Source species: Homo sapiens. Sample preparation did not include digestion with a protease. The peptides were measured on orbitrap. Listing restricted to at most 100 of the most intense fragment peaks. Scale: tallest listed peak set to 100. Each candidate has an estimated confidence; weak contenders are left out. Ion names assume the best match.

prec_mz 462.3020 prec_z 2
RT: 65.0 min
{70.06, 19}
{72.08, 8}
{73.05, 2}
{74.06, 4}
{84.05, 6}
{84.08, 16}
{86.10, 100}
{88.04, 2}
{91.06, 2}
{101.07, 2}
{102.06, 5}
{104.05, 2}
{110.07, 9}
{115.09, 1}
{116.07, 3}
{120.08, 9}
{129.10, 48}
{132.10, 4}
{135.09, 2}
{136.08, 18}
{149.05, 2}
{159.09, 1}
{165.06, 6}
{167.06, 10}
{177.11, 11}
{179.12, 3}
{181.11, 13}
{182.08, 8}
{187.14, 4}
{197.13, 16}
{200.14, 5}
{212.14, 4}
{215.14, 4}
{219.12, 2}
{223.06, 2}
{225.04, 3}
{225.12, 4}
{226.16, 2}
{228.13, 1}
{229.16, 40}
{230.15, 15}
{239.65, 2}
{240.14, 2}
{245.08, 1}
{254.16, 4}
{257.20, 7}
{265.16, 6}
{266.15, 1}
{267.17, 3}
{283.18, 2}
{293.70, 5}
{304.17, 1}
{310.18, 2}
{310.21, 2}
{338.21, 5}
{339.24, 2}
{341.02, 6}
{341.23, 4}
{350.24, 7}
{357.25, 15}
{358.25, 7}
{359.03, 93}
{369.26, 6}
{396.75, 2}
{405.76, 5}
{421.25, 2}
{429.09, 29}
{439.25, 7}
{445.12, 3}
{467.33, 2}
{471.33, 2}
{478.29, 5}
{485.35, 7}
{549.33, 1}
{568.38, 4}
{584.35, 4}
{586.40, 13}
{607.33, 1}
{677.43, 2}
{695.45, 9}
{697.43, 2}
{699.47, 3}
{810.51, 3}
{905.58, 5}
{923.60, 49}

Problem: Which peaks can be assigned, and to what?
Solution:
P immonium: 70.06
T immonium: 74.06
a1: 84.05
K-NH3 immonium: 84.08
L/I immonium: 86.10
Q immonium: 101.07
y1: 132.10
a2: 197.13
b2: 225.12
y2: 229.16
y5^2: 293.70
a3: 310.21
b3: 338.21
y3-H2O: 339.24
y6^2: 350.24
y3: 357.25
int TKK: 358.25
b7^2: 396.75
b4-H2O: 421.25
y4-H2O: 467.33
int LTKK: 471.33
y4: 485.35
y5-H2O: 568.38
y5: 586.40
b6-H2O: 677.43
b6: 695.45
prec: 923.60

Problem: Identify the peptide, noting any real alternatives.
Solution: (pyro)-QLLTKKPL (confidence 0.99)

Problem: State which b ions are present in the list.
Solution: b2, b3, b6 and b7.